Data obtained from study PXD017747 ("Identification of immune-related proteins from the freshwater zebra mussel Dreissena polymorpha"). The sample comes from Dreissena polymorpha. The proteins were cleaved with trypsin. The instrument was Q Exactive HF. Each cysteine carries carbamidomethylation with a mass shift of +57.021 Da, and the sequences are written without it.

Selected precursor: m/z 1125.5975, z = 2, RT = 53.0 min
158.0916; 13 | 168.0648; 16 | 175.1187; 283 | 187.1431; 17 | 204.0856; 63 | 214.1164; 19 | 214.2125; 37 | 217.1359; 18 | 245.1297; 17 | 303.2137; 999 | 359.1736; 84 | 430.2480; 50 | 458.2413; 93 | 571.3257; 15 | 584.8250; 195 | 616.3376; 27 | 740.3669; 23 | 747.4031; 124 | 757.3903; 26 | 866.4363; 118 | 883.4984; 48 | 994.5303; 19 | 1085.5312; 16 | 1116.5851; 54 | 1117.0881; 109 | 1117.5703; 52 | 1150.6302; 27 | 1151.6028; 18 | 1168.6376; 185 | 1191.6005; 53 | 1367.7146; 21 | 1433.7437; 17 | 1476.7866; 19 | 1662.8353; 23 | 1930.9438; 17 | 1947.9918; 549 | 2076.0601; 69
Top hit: IMNVIGEPIDERGPIPTDKR
P(correct): 0.99
Theoretical neutral mass: 2249.1838 Da | Precursor mass error: -1.5 ppm | Share of listed intensity explained: 88% | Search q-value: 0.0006 | Source protein: ATP synthase subunit beta (DPMN_063231, A0A9D4HJY7) | Location: 139-158 | Protein's organism: Dreissena polymorpha
Peak labels: 158.0916 y1-NH3, 175.1187 y1, 214.1164 internal NV, 217.1359 a2, 245.1297 b2, 303.2137 y2, 359.1736 b3, 430.2480 a4, 458.2413 b4, 571.3257 b5, 584.8250 y10^2, 616.3376 y5, 740.3669 b7-NH3, 747.4031 y13^2, 757.3903 b7, 883.4984 y8, 994.5303 y18-H2O^2, 1116.5851 parent-H2O^2, 1117.0881 parent-NH3^2, 1150.6302 y10-H2O, 1151.6028 y10-NH3, 1168.6376 y10, 1476.7866 y13-NH3, 1662.8353 y15-NH3, 1930.9438 b18-NH3, 1947.9918 b18, 2076.0601 b19